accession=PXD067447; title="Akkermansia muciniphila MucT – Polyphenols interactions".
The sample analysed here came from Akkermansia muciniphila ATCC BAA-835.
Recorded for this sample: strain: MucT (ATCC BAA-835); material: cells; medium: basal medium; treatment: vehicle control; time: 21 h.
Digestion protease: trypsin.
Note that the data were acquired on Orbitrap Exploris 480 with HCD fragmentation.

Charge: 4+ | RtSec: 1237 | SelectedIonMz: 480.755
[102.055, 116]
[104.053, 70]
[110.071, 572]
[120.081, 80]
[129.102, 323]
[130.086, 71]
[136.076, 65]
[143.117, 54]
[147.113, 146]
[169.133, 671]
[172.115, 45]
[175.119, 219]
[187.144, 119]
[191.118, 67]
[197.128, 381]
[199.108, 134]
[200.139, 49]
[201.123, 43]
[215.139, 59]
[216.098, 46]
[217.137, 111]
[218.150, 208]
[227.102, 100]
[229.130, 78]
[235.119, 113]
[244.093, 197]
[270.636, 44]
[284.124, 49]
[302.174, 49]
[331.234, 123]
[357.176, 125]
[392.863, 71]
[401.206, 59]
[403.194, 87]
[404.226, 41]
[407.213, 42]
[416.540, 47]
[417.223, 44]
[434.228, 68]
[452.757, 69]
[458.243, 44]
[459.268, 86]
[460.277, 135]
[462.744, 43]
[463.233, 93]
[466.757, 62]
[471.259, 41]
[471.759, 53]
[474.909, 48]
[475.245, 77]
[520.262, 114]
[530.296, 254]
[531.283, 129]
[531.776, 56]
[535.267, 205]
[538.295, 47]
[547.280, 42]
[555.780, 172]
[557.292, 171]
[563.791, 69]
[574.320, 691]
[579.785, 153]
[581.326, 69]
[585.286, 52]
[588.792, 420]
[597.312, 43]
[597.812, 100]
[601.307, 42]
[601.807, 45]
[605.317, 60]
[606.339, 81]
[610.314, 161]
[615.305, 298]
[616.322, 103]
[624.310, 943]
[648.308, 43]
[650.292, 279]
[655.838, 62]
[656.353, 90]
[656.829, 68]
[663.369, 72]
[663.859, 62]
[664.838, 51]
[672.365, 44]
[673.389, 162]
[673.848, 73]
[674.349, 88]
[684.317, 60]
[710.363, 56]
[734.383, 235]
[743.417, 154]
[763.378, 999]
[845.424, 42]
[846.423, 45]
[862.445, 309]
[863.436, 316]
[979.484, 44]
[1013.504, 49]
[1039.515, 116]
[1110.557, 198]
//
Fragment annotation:
mz,ion
147.113,y1 +K
218.150,y2 +A
331.234,y3 +I
460.277,y4 +E
574.320,y5 +N
673.389,y6 +V
235.119,b2 +HP
417.223,b7²⁺
466.757,b8²⁺ +V
531.283,b9²⁺ +E
588.792,b10²⁺ +D
392.863,b10³⁺
624.310,b11²⁺ +A
416.540,b11³⁺
673.848,b12²⁺ +V
129.102,y1-H2O
130.086,y1-NH3
200.139,y2-H2O
201.123,y2-NH3
557.292,y5-NH3
458.243,b8-NH3²⁺
579.785,b10-H2O²⁺
615.305,b11-H2O²⁺
664.838,b12-H2O²⁺
357.176,internal NEI
102.055,imm E
110.071,imm H
674.349,b12²⁺ 13C
Matches:
1. HPDRKQAVEDAVNEIAK (99%)
Modified residues: none
Monoisotopic mass: 1918.9861 Da
Explained intensity: 39%
Species: Akkermansia muciniphila